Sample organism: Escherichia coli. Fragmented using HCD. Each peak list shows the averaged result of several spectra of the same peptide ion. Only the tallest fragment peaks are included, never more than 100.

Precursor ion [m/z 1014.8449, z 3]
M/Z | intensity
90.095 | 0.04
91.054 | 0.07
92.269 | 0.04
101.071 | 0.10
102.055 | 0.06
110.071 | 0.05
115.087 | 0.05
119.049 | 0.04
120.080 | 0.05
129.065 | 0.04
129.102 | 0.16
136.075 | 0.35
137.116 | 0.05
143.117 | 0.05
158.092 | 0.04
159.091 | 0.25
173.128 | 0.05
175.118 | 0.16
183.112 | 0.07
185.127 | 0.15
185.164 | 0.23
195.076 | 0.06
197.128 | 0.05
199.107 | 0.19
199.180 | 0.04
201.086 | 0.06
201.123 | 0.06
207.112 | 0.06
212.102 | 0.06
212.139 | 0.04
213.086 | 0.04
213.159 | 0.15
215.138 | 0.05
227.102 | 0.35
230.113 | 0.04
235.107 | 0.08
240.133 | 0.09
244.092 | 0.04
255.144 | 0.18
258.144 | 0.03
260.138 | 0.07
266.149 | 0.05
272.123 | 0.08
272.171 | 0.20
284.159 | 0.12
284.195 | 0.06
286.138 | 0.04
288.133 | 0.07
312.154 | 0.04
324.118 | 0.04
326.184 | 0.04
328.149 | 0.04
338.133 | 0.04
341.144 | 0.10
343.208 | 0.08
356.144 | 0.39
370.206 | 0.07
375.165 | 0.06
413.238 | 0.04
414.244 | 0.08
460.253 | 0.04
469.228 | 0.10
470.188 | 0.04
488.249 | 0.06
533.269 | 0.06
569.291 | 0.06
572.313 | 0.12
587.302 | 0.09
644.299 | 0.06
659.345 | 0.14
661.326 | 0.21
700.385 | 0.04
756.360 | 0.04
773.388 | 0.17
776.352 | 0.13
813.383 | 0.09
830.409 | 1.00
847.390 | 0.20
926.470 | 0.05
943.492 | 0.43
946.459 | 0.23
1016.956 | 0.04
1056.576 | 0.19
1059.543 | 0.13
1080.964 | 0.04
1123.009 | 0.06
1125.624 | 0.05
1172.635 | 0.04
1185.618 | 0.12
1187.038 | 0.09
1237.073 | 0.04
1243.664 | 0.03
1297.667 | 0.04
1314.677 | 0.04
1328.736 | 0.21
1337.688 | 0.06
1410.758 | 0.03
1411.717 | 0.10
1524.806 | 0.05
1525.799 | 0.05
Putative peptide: IST(+43.01)WLELM(+15.99)KADGINPEELLGNSSAAAPR, moderate; or IST(+43.01)W(+15.99)LELMKADGINPEELLGNSSAAAPR, very low
The peaks do not settle the modification site.
Taxon: Escherichia coli
Fragment assignments for the leading candidate: y1 = 175.118, y2 = 272.171, y3 = 343.208, y4 = 414.244, y6 = 572.313, y7 = 659.345, y9 = 830.409, y10 = 943.492, y11 = 1056.576, y12 = 1185.618, y14 = 1411.717, b2 = 201.123, b6 = 773.388, y1-NH3 = 158.092, y2-NH3 = 255.144, y3-NH3 = 326.184, y8-NH3 = 756.360, y9-NH3 = 813.383, y10-NH3 = 926.470, b2-H2O = 183.112, a2 = 173.128, int SAA-H2O = 212.102, int SAA = 230.113, int AAP = 240.133, int ADG = 244.092, int LLG = 284.195, int DGI = 286.138, int PEE-H2O = 338.133, int NPE = 341.144, int PEE = 356.144, int ELLG = 413.238, int LM(+15.99)KA = 460.253, int PEEL = 469.228, int NPEE = 470.188, Imm-E = 102.055, Imm-W = 159.091